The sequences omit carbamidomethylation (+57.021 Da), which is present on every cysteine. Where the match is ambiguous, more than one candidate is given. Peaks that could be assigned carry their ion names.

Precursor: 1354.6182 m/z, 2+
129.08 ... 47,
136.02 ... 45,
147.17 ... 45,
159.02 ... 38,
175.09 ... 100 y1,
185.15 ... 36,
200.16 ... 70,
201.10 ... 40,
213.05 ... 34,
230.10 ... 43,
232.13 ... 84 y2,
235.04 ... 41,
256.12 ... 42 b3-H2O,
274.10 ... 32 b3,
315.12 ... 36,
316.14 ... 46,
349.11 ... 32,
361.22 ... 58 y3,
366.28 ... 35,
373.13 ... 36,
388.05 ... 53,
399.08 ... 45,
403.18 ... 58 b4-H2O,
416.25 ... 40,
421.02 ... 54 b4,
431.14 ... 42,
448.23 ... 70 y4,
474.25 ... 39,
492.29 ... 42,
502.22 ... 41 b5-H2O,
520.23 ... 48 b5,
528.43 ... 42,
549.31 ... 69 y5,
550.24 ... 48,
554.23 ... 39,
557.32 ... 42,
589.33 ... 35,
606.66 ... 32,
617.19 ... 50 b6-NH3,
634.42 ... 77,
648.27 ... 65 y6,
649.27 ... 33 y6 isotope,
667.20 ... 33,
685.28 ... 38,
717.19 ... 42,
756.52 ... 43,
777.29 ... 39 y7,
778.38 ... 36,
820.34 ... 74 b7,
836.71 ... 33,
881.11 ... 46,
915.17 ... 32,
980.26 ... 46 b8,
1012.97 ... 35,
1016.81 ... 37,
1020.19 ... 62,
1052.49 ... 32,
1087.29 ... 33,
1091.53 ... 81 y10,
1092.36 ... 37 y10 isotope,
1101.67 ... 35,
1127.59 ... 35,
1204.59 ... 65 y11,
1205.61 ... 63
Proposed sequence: ADSM(ox)VNWCPGLGTVLANEEVTSEGR [99%]
Elemental formula: C112H178N32O42S2; Monoisotopic mass: 2707.2218 Da; Error: +0.0 ppm; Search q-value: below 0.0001; Protein's organism: Mycolicibacterium smegmatis; Measured neutral mass: 2707.222 Da; Residues whose order the peaks leave open: A1-S3, N6-W7, P9-V14, A16-E18

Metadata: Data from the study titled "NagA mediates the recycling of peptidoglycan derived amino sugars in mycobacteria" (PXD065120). Species sampled: Mycolicibacterium smegmatis. Experimental condition: material: whole cells; medium: Middlebrook 7H9; time: mid-exponential phase (OD600 0.8); genotype: nagA deletion mutant. For digestion, trypsin was used. The mass spectrometer was Orbitrap Fusion. The fragment scans are low resolution (about ±0.5 m/z).